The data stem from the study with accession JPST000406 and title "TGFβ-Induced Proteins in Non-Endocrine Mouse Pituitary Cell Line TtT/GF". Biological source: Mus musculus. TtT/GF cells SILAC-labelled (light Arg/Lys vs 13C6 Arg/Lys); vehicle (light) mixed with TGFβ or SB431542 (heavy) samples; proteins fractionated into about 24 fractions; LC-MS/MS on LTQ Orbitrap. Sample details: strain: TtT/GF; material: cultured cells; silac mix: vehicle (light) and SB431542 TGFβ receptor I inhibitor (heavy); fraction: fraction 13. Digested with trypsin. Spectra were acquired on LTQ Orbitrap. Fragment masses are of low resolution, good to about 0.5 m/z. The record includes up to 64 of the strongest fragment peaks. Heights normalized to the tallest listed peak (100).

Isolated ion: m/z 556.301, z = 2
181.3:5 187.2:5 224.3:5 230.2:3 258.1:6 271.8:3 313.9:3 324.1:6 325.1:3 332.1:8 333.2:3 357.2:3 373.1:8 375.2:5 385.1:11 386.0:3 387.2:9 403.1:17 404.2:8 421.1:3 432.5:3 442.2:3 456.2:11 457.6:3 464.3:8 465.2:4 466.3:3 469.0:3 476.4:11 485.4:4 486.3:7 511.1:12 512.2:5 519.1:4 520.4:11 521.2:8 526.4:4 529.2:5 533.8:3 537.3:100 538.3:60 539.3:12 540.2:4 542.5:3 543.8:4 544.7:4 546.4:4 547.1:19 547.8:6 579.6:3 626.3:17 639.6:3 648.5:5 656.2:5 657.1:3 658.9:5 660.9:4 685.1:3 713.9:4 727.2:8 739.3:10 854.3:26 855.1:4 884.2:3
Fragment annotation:
* 385.1 = y3 +TMK(+6.02)
* 456.2 = y4 +A
* 626.3 = y6 +AV
* 739.3 = y7 +I
* 854.3 = y8 +D
* 258.1 = b2 +AW
* 373.1 = b3 +D
* 486.3 = b4 +I
* 656.2 = b6 +AV
* 727.2 = b7 +A
* 230.2 = a2
* 547.1 = prec-18^2
* 386.0 = y3 13C
Possible peptides: {"AWDIAVATMK(+6.02)": "99%"}
PTMs: a heavy SILAC label on K10 | Cleavages seen: 5 of 9 | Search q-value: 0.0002 | Protein match: Peptidyl-prolyl cis-trans isomerase FKBP4 (Fkbp4, P30416) | Protein positions: 89-98 | Taxon: Mus musculus | Neutral mass: 1110.587 Da | Order not shown by the fragments: A1-W2, A5-V6, T8-K10